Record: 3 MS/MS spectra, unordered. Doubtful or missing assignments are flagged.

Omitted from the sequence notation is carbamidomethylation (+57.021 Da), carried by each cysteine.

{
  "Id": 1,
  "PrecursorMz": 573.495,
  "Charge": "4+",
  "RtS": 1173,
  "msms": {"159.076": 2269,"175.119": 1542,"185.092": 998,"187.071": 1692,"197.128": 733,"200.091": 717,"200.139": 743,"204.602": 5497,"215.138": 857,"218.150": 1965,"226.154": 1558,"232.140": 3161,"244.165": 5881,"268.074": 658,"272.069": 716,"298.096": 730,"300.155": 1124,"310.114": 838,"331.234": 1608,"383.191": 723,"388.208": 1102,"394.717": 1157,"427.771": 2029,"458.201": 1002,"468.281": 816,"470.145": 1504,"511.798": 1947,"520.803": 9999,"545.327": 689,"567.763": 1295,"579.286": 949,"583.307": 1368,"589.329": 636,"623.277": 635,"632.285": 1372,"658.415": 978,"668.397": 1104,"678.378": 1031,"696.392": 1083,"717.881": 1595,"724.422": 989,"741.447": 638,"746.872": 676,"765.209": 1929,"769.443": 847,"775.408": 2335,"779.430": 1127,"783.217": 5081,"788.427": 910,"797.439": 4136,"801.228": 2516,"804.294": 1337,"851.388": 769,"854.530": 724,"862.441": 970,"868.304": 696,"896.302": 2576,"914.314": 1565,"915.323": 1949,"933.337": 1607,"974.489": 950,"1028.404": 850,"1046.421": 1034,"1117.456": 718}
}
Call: (carb)-ECCHGDLLECADDRADLAK
Match confidence: unlikely, 25%
Fragment assignments:
y2-H2O 200.139
y2 218.150
y3 331.234
y7 2+ 394.717
y10 2+ 567.763
y11-H2O 2+ 623.277
y11 2+ 632.285
y7 788.427
y9 974.489

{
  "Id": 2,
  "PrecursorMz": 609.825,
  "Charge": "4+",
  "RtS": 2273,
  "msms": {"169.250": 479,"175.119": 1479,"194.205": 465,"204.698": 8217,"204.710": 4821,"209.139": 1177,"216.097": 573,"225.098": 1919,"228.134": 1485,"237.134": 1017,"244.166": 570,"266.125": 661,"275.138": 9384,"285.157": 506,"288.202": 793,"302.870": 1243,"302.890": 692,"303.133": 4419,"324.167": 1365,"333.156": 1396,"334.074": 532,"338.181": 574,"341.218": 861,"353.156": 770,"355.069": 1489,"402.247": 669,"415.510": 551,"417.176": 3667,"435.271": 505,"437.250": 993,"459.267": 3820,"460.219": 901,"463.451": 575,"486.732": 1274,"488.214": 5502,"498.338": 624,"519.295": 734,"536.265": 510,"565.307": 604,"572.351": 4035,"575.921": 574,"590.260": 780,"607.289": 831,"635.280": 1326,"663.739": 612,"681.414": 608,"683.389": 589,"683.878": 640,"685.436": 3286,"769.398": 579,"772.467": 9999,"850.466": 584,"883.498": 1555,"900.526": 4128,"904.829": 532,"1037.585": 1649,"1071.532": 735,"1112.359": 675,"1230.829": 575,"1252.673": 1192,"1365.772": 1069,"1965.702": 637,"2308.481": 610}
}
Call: (+26)-FENAFLSHVISQHQSLLGNIR
Match confidence: probable, 90%
Mods: an acetaldehyde adduct on the N-terminus
Theoretical neutral mass: 2435.2710 Da
Share of listed intensity explained: 71%
Order not shown by the fragments: F1-E2, L6-H8, S11-Q12
Fragment assignments:
y1 175.119
int(HV-CO) 209.139
int(SQ) 216.097
int(SH) 225.098
int(NI) 228.134
int(HV) 237.134
int(QH) 266.125
a2 275.138
int(LGN) 285.157
y2 288.202
b2 303.133
int(SHV) 324.167
int(NAF) 333.156
int(LSH) 338.181
int(SQH) 353.156
y3 402.247
b3 417.176
int(LSHV) 437.250
y4 459.267
a4 460.219
b8 2+ 486.732
b4 488.214
y9 2+ 519.295
b9 2+ 536.265
y5 572.351
a5 607.289
b5 635.280
y12 2+ 683.389
y6 685.436
y7 772.467
y8-NH3 883.498
y8 900.526
y9 1037.585
b9 1071.532
y11 1252.673

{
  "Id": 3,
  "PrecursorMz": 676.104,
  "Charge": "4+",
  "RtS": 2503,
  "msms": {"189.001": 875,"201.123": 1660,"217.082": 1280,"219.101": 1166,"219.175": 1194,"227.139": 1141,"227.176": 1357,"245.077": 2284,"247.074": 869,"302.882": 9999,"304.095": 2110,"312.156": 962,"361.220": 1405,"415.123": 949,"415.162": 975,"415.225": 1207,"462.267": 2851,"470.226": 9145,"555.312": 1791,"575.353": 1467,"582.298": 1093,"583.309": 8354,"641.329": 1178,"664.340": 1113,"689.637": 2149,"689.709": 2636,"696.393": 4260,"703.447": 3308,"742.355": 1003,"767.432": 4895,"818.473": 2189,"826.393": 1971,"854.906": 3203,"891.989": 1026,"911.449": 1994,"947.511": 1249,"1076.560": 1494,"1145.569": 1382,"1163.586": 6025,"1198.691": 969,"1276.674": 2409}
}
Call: (+26)-SLQDIIAILGMDELSEEDKLTVSR
Match confidence: probable, 90%
Mods: an acetaldehyde adduct on the N-terminus
Theoretical neutral mass: 2700.3892 Da
Share of listed intensity explained: 72%
Order not shown by the fragments: S1-L2, Q3-D4, M11-E13, V22-R24
Fragment assignments:
int(LS) 201.123
int(SE) 217.082
b2 227.139
int(II) 227.176
int(DE) 245.077
int(MD) 247.074
int(GMD) 304.095
y3 361.220
y4 462.267
b4 470.226
a5 555.312
y5 575.353
y10 2+ 582.298
b5 583.309
b6 696.393
y6 703.447
b7 767.432
y7 818.473
y14 2+ 826.393
y15 2+ 854.906
y16 2+ 911.449
y8 947.511
y9 1076.560
y10-H2O 1145.569
y10 1163.586
y11 1276.674

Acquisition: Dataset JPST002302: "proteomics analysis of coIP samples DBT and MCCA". organism=Mus musculus. enzyme=trypsin. Measured on Q Exactive (HCD).